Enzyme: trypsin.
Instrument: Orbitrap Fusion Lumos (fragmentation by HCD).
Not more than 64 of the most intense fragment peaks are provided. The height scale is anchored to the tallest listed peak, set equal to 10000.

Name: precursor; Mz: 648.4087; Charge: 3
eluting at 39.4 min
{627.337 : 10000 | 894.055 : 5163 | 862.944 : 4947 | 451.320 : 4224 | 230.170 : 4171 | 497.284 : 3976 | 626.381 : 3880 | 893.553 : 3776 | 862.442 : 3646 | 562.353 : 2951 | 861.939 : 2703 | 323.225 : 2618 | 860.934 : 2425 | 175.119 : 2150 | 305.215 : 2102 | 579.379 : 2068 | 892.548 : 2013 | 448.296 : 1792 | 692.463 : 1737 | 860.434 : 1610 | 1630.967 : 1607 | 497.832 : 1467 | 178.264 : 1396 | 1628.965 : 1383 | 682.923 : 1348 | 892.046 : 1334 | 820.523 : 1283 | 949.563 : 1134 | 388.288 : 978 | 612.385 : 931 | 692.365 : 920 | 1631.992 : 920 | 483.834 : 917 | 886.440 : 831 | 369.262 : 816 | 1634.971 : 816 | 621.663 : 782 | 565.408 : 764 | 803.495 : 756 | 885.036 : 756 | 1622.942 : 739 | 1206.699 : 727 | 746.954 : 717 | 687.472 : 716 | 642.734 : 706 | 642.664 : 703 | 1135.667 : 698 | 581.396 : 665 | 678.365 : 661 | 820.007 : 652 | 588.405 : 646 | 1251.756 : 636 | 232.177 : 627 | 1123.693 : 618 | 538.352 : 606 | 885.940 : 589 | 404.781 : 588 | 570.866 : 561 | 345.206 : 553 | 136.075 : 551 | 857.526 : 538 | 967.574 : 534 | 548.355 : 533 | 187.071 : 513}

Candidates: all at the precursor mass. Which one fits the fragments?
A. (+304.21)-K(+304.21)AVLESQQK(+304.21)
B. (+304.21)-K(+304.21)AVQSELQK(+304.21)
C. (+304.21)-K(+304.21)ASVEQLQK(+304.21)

(C)
The matched b and y ions number 8 for A, 11 for B and 17 for C.

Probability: 0.99
Matched peaks:
mz,ion
451.320,y1
579.379,y2
692.463,y3
820.523,y4
949.563,y5
1135.667,y7
1206.699,y8
369.262,b1^2
404.781,b2^2
448.296,b3^2
497.832,b4^2
1123.693,b5
562.353,b5^2
1251.756,b6
626.381,b6^2
682.923,b7^2
746.954,b8^2
803.495,y4-NH3
642.734,precursor-NH3^3
305.215,whole tag